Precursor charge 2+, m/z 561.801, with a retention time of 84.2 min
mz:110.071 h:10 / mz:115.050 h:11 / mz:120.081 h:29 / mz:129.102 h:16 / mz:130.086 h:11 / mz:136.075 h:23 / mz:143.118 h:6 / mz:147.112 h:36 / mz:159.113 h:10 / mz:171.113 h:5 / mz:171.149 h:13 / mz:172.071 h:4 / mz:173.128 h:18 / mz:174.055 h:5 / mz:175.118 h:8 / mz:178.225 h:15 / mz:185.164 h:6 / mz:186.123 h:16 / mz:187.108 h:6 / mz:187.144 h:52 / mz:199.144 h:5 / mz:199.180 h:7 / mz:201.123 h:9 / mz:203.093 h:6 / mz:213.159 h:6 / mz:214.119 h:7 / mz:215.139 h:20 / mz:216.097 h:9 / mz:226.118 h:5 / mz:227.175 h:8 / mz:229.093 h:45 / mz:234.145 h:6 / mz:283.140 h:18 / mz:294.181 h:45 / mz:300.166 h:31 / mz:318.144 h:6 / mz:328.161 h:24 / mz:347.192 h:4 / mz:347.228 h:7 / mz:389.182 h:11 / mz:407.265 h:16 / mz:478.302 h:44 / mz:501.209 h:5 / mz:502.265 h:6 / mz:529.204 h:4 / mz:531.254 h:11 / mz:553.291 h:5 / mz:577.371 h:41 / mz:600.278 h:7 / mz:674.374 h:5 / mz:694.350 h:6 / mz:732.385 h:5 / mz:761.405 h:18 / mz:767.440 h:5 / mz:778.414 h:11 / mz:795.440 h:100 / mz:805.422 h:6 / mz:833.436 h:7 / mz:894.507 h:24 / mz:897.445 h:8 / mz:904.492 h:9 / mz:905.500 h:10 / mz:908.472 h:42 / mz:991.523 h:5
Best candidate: GGNVW[+31.9898]VALFK (confidence 90%)
Formula: C53H79N13O14 | Theoretical neutral mass: 1121.5869 Da | Bonds covered: 8 of 9 | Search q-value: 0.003 | From protein: Collagen alpha-1(VIII) chain (COL8A1, P27658) | Species: Homo sapiens | Precursor neutral mass: 1121.587 Da
Peak annotations: b2 115.050; imm F 120.081; y1-H2O 129.102; y1-NH3 130.086; int. VA-CO 143.118; y1 147.112; int. VA 171.113; int. GN 172.071; int. NV-CO 186.123; int. NV 214.119; b3 229.093; y2 294.181; a4 300.166; int. VW[+31.9898] 318.144; b4 328.161; int. W[+31.9898]VA 389.182; y3 407.265; y4 478.302; int. W[+31.9898]VAL 502.265; b5-NH3 529.204; int. NVW[+31.9898]V 531.254; parent-NH3²⁺ 553.291; y5 577.371; y6-NH3 778.414; y6 795.440; y7 894.507; y8-NH3 991.523

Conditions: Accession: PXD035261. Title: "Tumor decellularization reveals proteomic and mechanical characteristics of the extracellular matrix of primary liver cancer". Sample: Homo sapiens. The sample was digested using trypsin. Mass spectrometer Orbitrap Fusion Lumos, fragmentation HCD.